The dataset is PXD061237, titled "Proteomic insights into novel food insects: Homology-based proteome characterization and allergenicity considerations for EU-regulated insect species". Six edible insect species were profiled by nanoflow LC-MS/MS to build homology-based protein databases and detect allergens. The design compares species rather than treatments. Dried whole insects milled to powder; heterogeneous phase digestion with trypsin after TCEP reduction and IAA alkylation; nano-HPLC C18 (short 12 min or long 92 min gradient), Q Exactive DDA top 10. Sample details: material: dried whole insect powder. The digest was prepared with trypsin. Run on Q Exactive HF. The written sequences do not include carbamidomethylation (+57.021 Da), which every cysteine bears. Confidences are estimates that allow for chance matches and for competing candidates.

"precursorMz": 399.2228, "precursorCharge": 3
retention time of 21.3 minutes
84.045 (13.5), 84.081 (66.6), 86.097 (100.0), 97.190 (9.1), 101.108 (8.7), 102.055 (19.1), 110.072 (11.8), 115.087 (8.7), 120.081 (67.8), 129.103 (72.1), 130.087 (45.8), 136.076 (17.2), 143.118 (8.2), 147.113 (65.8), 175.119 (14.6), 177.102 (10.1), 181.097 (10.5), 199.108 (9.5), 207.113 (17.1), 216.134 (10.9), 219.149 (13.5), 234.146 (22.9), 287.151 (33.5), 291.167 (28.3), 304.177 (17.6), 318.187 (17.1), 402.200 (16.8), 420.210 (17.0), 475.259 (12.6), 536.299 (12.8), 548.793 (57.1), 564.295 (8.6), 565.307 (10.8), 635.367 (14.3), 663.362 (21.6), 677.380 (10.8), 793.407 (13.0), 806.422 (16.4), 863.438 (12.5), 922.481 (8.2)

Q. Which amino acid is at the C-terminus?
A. Lysine, i.e. K.

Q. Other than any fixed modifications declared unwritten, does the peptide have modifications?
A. The answer is no.

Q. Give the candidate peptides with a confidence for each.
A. VFRPYLEGSK 99%

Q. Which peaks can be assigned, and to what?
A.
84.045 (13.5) [imm. E-H2O], 84.081 (66.6) [imm. K-NH3], 86.097 (100.0) [imm. L/I], 97.190 (9.1) [unassigned], 101.108 (8.7) [imm. K], 102.055 (19.1) [imm. E], 110.072 (11.8) [unassigned], 115.087 (8.7) [unassigned], 120.081 (67.8) [imm. F], 129.103 (72.1) [y1-H2O], 130.087 (45.8) [y1-NH3], 136.076 (17.2) [imm. Y], 143.118 (8.2) [unassigned], 147.113 (65.8) [y1], 175.119 (14.6) [unassigned], 177.102 (10.1) [unassigned], 181.097 (10.5) [unassigned], 199.108 (9.5) [unassigned], 207.113 (17.1) [unassigned], 216.134 (10.9) [y2-H2O], 219.149 (13.5) [a2], 234.146 (22.9) [y2], 287.151 (33.5) [unassigned], 291.167 (28.3) [y3], 304.177 (17.6) [int(FR)], 318.187 (17.1) [unassigned], 402.200 (16.8) [y4-H2O], 420.210 (17.0) [y4], 475.259 (12.6) [y8^2+], 536.299 (12.8) [unassigned], 548.793 (57.1) [y9^2+], 564.295 (8.6) [int(FRPY)], 565.307 (10.8) [unassigned], 635.367 (14.3) [a5], 663.362 (21.6) [b5], 677.380 (10.8) [unassigned], 793.407 (13.0) [y7], 806.422 (16.4) [unassigned], 863.438 (12.5) [unassigned], 922.481 (8.2) [unassigned]

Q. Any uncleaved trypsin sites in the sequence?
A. Missed sites: 0.